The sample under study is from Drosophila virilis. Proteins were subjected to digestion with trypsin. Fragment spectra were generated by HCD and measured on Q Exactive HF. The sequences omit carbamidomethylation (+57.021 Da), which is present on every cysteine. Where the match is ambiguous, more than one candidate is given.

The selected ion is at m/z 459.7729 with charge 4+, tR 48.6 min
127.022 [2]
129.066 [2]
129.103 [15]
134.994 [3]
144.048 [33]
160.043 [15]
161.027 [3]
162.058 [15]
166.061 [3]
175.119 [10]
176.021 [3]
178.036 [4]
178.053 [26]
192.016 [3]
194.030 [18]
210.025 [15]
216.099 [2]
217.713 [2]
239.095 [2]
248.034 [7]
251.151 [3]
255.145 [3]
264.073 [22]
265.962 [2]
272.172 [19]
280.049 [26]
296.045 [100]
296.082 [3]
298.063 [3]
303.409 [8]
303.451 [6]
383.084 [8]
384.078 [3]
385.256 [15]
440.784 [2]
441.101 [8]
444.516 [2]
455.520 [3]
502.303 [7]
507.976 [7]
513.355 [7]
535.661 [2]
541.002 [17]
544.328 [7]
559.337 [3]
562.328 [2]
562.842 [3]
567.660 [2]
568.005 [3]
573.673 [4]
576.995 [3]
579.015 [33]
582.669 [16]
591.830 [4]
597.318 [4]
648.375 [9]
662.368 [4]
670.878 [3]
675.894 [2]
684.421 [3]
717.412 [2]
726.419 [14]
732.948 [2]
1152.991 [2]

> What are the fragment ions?
y1 at 175.119, y2 at 272.172, y3 at 385.256, y4 at 513.355, y12+++ at 507.976, y13+++ at 541.002, y14+++ at 579.015, b2 at 216.099, b11++ at 662.368, b12++ at 726.419, y2-NH3 at 255.145, y11-NH3++ at 684.421, b10-NH3++ at 597.318, b12-H2O++ at 717.412, p-NH3++++ at 455.520

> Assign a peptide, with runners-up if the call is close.
TNVHFRRPTTLKLPR, probability 99%

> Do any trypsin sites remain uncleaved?
Missed cleavage count: 2; located after R6 and K12.

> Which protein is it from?
Large ribosomal subunit protein uL23 N-terminal domain-containing protein (Dvir\GJ12535, B4LBU6), residues 162 to 176.